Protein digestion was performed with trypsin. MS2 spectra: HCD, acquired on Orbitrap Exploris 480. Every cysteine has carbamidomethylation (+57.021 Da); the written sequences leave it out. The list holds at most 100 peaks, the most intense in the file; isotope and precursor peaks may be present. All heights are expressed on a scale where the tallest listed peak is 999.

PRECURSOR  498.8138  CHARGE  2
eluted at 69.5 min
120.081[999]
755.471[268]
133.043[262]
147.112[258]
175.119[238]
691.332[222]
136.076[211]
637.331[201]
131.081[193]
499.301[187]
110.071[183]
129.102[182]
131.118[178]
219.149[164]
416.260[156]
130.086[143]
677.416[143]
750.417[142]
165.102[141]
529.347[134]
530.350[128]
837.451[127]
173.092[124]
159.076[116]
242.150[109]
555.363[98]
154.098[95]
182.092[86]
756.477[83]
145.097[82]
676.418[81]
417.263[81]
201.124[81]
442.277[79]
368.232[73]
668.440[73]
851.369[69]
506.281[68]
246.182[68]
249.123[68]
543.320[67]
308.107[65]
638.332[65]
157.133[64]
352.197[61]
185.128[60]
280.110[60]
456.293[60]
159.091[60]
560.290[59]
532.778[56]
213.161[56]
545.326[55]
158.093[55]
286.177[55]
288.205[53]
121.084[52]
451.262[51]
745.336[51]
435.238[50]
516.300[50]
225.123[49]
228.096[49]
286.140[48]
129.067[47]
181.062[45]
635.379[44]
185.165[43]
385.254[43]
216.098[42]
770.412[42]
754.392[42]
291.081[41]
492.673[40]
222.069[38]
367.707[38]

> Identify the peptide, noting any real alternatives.
LQSLVAPLR
ID confidence: 0.99
Other contenders: n/a

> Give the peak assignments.
y1 (175.119); y2 (288.205); y3 (385.254); y4 (456.293); y5 (555.363); y6 (668.440); y7 (755.471); y8^2 (442.277); b2 (242.150); y1-NH3 (158.093); y3-NH3 (368.232); b2-NH3 (225.123); y7+i (756.477)

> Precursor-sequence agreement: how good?
Expected m/z 498.8137; deviation +0.3 ppm.

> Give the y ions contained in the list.
y1, y2, y3, y4, y5, y6, y7 and y8.